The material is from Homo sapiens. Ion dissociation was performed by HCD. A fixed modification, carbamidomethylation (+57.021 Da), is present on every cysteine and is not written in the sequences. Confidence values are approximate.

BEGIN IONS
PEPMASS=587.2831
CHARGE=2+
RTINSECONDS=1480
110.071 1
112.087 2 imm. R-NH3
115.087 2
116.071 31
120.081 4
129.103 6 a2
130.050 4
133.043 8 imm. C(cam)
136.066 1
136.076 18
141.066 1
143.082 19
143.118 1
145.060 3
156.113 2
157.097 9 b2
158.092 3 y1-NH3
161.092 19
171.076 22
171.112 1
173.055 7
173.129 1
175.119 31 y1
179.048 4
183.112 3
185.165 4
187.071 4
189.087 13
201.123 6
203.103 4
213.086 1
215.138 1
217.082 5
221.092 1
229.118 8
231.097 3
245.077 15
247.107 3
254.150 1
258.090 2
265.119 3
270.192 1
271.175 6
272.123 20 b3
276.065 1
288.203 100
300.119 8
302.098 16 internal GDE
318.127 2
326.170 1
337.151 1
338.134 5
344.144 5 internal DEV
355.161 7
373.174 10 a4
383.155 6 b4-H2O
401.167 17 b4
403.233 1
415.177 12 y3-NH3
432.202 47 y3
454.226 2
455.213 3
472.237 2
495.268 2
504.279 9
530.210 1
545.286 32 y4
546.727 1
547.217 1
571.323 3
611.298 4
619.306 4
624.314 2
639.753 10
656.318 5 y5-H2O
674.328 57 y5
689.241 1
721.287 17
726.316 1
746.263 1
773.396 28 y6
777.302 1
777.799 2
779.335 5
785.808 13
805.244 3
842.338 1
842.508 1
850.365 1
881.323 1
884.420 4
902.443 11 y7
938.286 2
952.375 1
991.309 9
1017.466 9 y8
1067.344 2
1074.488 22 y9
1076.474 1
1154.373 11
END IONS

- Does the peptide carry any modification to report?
  The answer is no.

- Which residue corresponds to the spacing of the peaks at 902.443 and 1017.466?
  Observed difference: 115.023. Matching residue: aspartate (D). Residue mass: 115.027.

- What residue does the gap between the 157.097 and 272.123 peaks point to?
  The observed gap, 115.026, agrees with the residue mass of aspartate (D), 115.027.

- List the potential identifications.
  VGDEVELPCR
Confidence: 99%

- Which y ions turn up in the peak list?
  y1, y3, y4, y5, y6, y7, y8 and y9.

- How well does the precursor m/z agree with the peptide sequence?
  Since the calculated m/z is 587.2821, the error works out to +1.8 ppm.